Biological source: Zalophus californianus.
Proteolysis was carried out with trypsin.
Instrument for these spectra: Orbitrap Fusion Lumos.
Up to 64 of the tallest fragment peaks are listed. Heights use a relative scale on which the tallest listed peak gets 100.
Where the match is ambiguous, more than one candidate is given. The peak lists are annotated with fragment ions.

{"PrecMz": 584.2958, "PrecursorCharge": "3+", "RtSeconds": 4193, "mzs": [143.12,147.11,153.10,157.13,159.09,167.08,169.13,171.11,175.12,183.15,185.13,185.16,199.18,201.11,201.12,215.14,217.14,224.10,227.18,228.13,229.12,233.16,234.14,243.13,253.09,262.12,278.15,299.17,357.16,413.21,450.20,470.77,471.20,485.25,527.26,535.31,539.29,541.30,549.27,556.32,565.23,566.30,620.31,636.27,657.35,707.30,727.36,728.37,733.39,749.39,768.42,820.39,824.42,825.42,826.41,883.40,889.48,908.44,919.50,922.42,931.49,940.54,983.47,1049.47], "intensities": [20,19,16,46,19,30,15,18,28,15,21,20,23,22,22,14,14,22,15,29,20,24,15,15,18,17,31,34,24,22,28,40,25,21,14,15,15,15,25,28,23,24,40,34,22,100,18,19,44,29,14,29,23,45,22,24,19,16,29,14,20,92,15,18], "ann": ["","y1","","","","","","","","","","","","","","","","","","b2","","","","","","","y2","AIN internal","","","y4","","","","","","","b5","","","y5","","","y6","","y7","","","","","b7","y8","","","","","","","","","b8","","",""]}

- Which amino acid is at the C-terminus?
  Residue: lysine (K).

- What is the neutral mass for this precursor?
  Mass (neutral) 1749.866 Da, computed as (m/z − 1.00728) × 3.

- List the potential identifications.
  LNLEAINYLAADGDMK 99%